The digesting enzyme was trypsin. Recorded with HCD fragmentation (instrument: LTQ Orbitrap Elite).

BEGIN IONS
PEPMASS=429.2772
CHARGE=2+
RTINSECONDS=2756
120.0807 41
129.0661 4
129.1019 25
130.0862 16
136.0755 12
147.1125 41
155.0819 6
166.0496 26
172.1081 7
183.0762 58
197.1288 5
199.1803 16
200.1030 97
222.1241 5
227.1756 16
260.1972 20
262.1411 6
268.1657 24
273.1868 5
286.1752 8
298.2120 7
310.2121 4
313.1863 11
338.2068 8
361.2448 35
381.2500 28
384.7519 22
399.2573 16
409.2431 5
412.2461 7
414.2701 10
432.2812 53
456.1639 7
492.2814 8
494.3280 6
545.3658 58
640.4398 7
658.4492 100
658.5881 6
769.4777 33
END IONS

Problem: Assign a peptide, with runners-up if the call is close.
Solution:
#1 AQLIATLK	99%

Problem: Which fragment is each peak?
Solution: y6 (658.4492) | b2 (200.1030) | b2-17 (183.0762) | y5 (545.3658) | y4 (432.2812) | y1 (147.1125) | y3 (361.2448) | y7-17 (769.4777) | y1-18 (129.1019) | IAT-18 internal (268.1657) | y7-18(2+) (384.7519) | y2 (260.1972) | LI-28 internal (199.1803) | LIAT internal (399.2573) | y1-17 (130.0862) | LI internal (227.1756) | b3 (313.1863) | y4-18 (414.2701) | IAT internal (286.1752) | y6-18 (640.4398) | LIA internal (298.2120) | a2 (172.1081) | y5(2+) (273.1868) | b4-17 (409.2431)